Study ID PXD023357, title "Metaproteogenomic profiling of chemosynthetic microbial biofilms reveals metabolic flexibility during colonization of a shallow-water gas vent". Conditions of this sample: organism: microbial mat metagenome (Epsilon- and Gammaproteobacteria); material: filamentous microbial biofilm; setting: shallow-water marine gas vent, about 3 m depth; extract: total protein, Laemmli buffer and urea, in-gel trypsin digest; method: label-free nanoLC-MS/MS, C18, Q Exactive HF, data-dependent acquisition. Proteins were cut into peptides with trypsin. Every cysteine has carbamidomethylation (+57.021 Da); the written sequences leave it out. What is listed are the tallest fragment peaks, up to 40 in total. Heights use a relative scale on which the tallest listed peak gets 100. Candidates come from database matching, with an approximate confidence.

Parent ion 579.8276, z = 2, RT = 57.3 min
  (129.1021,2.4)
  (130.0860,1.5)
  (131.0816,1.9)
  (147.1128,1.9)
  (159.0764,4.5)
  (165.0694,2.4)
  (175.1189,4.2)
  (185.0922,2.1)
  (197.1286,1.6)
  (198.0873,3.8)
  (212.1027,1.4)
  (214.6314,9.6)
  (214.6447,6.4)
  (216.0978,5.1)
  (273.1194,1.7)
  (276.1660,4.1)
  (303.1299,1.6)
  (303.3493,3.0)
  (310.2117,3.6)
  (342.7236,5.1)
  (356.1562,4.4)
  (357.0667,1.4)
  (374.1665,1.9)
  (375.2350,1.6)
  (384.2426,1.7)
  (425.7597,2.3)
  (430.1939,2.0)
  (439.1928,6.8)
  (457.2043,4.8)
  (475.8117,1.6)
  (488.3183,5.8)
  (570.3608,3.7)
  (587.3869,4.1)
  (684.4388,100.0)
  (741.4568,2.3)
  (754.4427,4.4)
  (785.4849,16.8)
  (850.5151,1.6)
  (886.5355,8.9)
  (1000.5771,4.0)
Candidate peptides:
  ASNTTPVLVTR 99%
PTMs: none; Elemental formula: C49H87N15O17; Theoretical neutral mass: 1157.6404 Da; Error: +0.2 ppm; Bond coverage: 9 of 10; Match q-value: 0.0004
Annotation: 131.0816 is a2, 159.0764 is b2, 175.1189 is y1, 197.1286 is internal PV, 198.0873 is internal NT-18, 216.0978 is internal NT, 273.1194 is b3, 276.1660 is y2, 303.1299 is internal SNT, 310.2117 is internal PVL, 342.7236 is y6^2, 356.1562 is b4-18, 374.1665 is b4, 375.2350 is y3, 384.2426 is y7-18^2, 457.2043 is b5-18, 488.3183 is y4, 570.3608 is y5-17, 587.3869 is y5, 684.4388 is y6, 785.4849 is y7, 886.5355 is y8, 1000.5771 is y9